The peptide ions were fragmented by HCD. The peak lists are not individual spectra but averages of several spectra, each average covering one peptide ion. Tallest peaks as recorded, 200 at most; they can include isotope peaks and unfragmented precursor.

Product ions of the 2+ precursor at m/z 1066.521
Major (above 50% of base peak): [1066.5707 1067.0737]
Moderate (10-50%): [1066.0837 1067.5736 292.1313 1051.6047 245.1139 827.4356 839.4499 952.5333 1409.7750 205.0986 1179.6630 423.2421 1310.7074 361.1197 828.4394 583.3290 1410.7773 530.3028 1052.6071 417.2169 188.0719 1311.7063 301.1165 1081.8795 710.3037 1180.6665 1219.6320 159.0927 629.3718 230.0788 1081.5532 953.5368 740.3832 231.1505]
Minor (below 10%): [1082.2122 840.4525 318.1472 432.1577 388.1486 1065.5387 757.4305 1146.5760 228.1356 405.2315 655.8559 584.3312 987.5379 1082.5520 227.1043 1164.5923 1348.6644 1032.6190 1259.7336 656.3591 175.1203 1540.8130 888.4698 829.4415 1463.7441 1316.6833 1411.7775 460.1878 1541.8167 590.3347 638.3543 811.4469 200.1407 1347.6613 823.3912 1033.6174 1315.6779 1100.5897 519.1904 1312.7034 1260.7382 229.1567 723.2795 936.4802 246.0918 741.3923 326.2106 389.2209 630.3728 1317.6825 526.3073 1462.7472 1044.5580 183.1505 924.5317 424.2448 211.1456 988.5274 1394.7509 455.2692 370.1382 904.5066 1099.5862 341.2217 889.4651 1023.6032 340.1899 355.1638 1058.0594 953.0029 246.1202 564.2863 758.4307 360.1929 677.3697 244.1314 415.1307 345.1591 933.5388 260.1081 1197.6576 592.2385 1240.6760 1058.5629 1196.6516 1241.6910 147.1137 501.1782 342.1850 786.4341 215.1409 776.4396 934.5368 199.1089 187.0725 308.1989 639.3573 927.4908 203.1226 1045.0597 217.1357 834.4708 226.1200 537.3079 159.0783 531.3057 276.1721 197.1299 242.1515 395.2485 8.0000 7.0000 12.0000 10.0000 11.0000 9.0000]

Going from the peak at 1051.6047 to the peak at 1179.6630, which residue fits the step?
The interval measures 128.0583 and matches glutamine (Q), residue mass 128.0586.

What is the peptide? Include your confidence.
- KFFPGYVLVQMVMNDASW, 0.99

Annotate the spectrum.
y1 at 205.10, y2 at 292.13, y5 at 592.24, y6 at 723.28, b2 at 276.17, b3 at 423.24, b6 at 740.38, b7 at 839.45, b8 at 952.53, b9 at 1051.60, b9(2+) at 526.31, b10 at 1179.66, b10(2+) at 590.33, b11 at 1310.71, b11(2+) at 655.86, b12 at 1409.78, b13 at 1540.81, y3-H2O at 345.16, y4-H2O at 460.19, b3-H2O at 405.23, a3 at 395.25, a7 at 811.45, a8 at 924.53, a9 at 1023.60, internal NDA at 301.12, internal PGY at 318.15, internal LVQ at 341.22, internal MND at 361.12, internal NDAS at 388.15, internal PGYV at 417.22, internal MNDA at 432.16, internal PGYVL at 530.30, internal PGYVLV at 629.37, W immonium at 159.09, b3 13C at 424.24, internal PGYVL 13C at 531.31, internal PGYVLV 13C at 630.37, b11(2+) 13C at 656.36, b6 13C at 741.39, b7 13C at 840.45, b8 13C at 953.54, b9 13C at 1052.61, b10 13C at 1180.67, b11 13C at 1311.71, b11 13C2 at 1312.70, b12 13C at 1410.78, b12 13C2 at 1411.78, b13 13C at 1541.82